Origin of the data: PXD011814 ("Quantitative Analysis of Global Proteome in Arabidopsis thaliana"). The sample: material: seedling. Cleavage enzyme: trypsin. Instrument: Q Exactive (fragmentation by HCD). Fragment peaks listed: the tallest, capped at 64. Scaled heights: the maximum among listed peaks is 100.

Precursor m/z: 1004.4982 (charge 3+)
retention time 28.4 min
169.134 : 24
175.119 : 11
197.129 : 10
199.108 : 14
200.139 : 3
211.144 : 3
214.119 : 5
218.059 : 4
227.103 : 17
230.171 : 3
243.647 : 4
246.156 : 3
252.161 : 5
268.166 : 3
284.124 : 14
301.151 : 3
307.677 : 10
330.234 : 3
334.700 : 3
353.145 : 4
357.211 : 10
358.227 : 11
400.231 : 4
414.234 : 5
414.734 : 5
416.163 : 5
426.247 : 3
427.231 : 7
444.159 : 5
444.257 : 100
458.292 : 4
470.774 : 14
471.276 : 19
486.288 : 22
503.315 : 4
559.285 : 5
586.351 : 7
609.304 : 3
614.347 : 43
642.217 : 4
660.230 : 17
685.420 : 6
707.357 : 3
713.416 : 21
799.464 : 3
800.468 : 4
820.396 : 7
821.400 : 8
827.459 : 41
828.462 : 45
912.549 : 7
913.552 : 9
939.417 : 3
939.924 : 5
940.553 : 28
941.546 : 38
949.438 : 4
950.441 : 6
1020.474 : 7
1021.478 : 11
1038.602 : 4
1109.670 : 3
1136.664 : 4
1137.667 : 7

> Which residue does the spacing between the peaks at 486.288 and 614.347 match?
Peak-to-peak difference 128.059; matches glutamine (Q), residue mass 128.059.

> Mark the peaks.
175.119 [y1 +R], 246.156 [y2 +A], 444.257 [y4 +PT], 559.285 [y5 +D], 820.396 [y7 +NF], 949.438 [y8 +E], 1020.474 [y9 +A], 358.227 [b2 +[+229.1629]-GA], 486.288 [b3 +Q], 614.347 [b4 +Q], 713.416 [b5 +V], 827.459 [b6 +N], 1136.664 [b9 +LPV], 426.247 [y4-H2O], 427.231 [y4-NH3], 214.119 [y4-NH3++], 330.234 [a2], 458.292 [a3], 586.351 [a4], 685.420 [a5], 799.464 [a6], 169.134 [internal PV-CO], 197.129 [internal PV], 199.108 [internal PT], 211.144 [internal LP], 218.059 [internal GC[+57.0215]], 227.103 [internal PE], 268.166 [internal PVA], 284.124 [internal PEG], 444.159 [internal PEGC[+57.0215]], 660.230 [internal PEGC[+57.0215]TD], 230.171 [intact tag]

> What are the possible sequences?
1) [+229.1629]-GAQQVNLPVPEGC[+57.0215]TDPVAENFDPTAR	very strong

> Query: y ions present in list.
y1, y2, y4, y5, y7, y8 and y9.

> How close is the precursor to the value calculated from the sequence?
theoretical_mz=1004.4959; error=+2.3 ppm.

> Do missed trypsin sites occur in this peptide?
Count: 0.

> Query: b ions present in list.
b2, b3, b4, b5, b6 and b9.